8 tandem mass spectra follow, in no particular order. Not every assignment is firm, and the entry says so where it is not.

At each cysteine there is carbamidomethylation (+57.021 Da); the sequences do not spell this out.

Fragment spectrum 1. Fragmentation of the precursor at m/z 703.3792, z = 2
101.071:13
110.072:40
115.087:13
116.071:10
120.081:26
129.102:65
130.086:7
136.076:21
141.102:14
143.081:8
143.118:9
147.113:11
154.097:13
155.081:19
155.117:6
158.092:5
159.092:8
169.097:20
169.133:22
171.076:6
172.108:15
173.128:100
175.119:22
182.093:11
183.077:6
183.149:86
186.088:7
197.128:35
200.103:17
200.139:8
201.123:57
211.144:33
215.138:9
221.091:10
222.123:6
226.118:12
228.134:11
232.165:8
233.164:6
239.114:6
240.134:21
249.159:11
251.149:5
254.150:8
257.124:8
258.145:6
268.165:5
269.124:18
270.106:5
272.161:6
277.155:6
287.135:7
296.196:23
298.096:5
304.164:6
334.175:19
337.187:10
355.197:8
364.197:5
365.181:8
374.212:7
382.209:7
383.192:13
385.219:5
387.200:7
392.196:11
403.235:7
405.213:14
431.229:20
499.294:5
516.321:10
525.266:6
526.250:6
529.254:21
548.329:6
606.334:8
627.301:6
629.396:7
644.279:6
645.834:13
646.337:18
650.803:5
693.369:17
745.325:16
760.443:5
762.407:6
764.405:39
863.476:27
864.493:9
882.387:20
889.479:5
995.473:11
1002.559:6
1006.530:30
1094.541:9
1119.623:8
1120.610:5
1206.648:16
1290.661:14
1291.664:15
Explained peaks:
y1	175.119
y5	606.334
y6	693.369
y7	764.405
y8	863.476
y9	1006.530
y10	1119.623
y11	1206.648
b2	200.103
b3	287.135
y1-17	158.092
b2-18	182.093
b2-17	183.077
b3-18	269.124
b3-17	270.106
b4-18	382.209
b4-17	383.192
b5-18	525.266
b5-17	526.250
a1	101.071
a2	172.108
VAS-18 internal	240.134
ASI-18 internal	254.150
VAS internal	258.145
ASI internal	272.161
VASF internal	405.213
immonium F	120.081
Candidates:
1. QASIE[Methyl]VASFINGR (probable)

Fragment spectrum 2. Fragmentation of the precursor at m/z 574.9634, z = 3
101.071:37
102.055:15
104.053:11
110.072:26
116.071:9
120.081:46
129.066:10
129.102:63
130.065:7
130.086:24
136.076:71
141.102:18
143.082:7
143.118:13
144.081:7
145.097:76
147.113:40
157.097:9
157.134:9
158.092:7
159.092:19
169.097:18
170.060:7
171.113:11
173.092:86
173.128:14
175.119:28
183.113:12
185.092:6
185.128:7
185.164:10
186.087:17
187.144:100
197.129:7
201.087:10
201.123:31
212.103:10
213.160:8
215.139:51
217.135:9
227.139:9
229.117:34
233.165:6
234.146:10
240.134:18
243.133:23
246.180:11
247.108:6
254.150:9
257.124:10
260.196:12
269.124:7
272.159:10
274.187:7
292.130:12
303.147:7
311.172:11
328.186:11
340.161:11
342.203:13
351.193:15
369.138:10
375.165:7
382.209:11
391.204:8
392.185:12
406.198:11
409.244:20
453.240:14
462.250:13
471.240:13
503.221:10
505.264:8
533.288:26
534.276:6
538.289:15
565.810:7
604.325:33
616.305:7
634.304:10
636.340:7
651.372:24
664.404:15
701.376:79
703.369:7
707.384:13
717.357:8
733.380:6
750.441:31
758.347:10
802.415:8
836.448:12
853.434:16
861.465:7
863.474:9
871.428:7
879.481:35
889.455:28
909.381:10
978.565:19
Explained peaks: none made
Candidates: none found

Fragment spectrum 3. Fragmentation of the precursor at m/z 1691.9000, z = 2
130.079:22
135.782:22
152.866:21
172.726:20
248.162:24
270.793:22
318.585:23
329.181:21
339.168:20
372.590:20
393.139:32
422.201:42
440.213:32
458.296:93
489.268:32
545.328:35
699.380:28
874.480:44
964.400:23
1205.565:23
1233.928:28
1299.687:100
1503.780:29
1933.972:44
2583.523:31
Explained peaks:
y2	248.162
y4	458.296
y5	545.328
y8	874.480
y15	1503.780
b4-17	339.168
b11-17	1205.565
GGLT internal	329.181
YND internal	393.139
DFLL internal	489.268
Candidates:
1. LQGGLTYNDFLLLPGYIGFPASAVTLDSPITK picked at isotope +1 (possible)
2. LQGGLTYN[Deamidated]DFLLLPGYIGFPASAVTLDSPITK (unlikely)

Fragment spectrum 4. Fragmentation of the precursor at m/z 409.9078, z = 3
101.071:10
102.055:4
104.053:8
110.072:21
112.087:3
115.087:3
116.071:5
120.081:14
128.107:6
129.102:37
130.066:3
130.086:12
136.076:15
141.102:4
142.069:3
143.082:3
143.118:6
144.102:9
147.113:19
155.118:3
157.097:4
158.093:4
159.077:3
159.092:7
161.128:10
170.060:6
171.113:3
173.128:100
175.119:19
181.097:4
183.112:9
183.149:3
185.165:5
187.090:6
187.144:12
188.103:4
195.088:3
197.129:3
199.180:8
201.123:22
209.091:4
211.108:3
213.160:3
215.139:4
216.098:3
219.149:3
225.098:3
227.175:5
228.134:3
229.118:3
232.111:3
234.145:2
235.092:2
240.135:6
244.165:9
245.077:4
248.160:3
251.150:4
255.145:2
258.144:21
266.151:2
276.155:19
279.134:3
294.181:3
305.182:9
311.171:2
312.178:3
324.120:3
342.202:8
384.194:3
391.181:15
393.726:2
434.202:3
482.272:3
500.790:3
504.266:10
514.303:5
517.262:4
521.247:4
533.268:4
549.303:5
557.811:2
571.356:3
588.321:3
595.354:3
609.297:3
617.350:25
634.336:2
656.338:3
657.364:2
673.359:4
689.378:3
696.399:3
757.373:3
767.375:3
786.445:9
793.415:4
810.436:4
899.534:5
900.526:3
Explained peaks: none made
Candidates: none found

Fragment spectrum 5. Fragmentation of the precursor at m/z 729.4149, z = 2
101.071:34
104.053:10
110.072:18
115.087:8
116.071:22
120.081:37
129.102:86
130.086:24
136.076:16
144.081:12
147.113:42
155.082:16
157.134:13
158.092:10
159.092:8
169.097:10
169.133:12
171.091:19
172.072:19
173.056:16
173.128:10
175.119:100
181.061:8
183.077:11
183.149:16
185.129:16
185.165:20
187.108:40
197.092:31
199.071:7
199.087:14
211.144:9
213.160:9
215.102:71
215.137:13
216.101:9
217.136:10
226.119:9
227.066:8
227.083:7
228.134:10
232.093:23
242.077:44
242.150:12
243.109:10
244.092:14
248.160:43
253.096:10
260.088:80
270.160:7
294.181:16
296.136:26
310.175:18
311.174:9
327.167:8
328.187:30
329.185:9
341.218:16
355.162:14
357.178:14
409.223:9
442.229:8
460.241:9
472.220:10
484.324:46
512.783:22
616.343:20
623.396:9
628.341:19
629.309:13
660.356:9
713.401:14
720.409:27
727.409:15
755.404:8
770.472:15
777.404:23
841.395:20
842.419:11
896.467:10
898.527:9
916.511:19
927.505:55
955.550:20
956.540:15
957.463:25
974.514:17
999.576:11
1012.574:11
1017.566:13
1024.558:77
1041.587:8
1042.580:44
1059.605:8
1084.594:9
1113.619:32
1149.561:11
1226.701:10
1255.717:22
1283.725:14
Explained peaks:
y1	175.119
y4	484.324
y9	1059.605
b2	215.102
b3	328.187
b9	974.514
y1-17	158.092
y5-17	623.396
y6-17	770.472
y7-17	898.527
y8-17	955.550
y9-18	1041.587
y9-17	1042.580
y10-17	1113.619
y11-17	1226.701
b2-18	197.092
b3-18	310.175
a1	116.071
a2	187.108
p-18^2	720.409
LASG internal	329.185
immonium Q	101.071
immonium F	120.081
Candidates:
1. E[Methyl]ALASGQFRPLVR (possible)

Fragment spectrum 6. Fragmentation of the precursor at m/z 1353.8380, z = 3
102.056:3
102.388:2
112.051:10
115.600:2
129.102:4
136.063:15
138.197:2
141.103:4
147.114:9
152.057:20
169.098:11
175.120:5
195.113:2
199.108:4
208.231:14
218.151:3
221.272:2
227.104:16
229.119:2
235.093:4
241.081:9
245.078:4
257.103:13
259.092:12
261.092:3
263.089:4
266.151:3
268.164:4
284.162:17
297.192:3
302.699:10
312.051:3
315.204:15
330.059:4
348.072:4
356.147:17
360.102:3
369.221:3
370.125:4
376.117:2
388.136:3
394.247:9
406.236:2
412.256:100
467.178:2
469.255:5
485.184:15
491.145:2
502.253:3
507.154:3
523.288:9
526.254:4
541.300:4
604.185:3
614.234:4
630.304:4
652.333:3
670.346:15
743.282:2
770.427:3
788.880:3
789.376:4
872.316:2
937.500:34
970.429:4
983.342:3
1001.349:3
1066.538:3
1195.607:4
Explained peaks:
y1	147.114
y2	218.151
y3	315.204
y4	412.256
y5	541.300
y6	670.346
y9	937.500
y9^2	469.255
y10	1066.538
y11	1195.607
b2	263.089
b4	507.154
y1-18	129.102
y3-18	297.192
y4-18	394.247
y5-18	523.288
y6-18	652.333
b2-18	245.078
b5-18	604.185
a2	235.093
PA-28 internal	141.103
PA internal	169.098
PP internal	195.113
PE-28 internal	199.108
PE internal	227.104
VE internal	229.119
EE-18 internal	241.081
EE internal	259.092
ME internal	261.092
PAP internal	266.151
PAV internal	268.164
PEE internal	356.147
EDD internal	360.102
EEE-18 internal	370.125
MED internal	376.117
EEE internal	388.136
MEDD internal	491.145
PAVEE internal	526.254
PEEEE internal	614.234
immonium E	102.056
Candidates:
1. MMEDDEDEDMEETADS[Phospho]PAPEEEEEEEPAVEEPPAK picked at isotope +1 (likely)
2. MMEDDEDEDMEET[Phospho]ADSPAPEEEEEEEPAVEEPPAK picked at isotope +1 (unlikely)

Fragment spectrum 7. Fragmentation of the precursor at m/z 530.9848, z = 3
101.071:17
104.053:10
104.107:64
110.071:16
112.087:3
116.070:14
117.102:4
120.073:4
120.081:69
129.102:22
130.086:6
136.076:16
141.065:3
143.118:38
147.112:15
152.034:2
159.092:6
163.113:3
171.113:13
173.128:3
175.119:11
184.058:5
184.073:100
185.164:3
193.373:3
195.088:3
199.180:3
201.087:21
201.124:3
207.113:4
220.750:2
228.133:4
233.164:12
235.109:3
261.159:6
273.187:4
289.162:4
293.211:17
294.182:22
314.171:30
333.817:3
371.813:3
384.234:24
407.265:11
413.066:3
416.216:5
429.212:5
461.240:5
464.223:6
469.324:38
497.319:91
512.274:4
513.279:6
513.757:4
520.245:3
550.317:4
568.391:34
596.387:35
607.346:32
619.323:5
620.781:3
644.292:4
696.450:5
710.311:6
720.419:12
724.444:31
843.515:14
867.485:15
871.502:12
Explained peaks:
y1	147.112
y2	294.182
y3	407.265
y4	550.317
y5	607.346
y6	720.419
y7	867.485
b4	384.234
b5	497.319
b6	596.387
b7	724.444
b8	871.502
y1-18	129.102
y1-17	130.086
a5	469.324
a6	568.391
a7	696.450
a8	843.515
GLG internal	228.133
IGE[Methyl] internal	314.171
FIGE[Methyl] internal	461.240
immonium Q	101.071
immonium R-17	112.087
immonium F	120.081
Candidates:
1. RGLGLVQFIGE[Methyl]LFK (probable)

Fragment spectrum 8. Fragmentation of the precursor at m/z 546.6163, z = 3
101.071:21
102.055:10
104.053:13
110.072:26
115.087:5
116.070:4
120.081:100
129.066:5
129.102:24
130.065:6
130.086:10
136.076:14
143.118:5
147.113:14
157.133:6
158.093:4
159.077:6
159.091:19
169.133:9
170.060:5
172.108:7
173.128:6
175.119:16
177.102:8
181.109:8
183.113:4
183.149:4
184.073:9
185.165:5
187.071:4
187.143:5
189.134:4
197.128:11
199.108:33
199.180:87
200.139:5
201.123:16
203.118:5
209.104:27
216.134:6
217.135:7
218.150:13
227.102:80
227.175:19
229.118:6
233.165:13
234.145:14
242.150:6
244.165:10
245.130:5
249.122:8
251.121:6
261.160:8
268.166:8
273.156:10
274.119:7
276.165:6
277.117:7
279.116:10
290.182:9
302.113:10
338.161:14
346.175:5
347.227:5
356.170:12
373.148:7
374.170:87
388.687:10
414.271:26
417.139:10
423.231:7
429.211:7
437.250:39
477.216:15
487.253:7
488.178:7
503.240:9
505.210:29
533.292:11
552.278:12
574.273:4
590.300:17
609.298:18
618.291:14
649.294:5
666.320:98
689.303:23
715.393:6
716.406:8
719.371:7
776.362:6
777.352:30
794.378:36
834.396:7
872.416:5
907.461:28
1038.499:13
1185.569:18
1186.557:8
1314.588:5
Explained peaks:
y1	189.134
y2	290.182
y3	437.250
y4	552.278
y5	609.298
y6	666.320
y7	794.378
y8	907.461
y9	1038.499
y10	1185.569
b2	227.175
y1-17	172.108
y2-17	273.156
y6-17	649.294
y7-18	776.362
y7-17	777.352
y7-18^2	388.687
a2	199.180
PEF internal	374.170
IPEF internal	487.253
PEFM internal	505.210
PEFML internal	618.291
immonium Q	101.071
immonium E	102.055
immonium M	104.053
immonium F	120.081
Candidates:
1. IIPEFMLQGGDFTR[Methyl] (likely)
2. IIPEFMLQGGD[Methyl]FTR (unlikely)

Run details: The specimen is from Neurospora crassa. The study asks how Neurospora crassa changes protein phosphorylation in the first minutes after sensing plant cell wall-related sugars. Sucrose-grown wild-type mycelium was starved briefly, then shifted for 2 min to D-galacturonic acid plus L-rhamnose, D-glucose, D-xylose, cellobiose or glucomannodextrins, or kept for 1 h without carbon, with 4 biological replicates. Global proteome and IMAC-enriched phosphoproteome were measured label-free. Digestion: trypsin. The spectra were recorded on Q Exactive.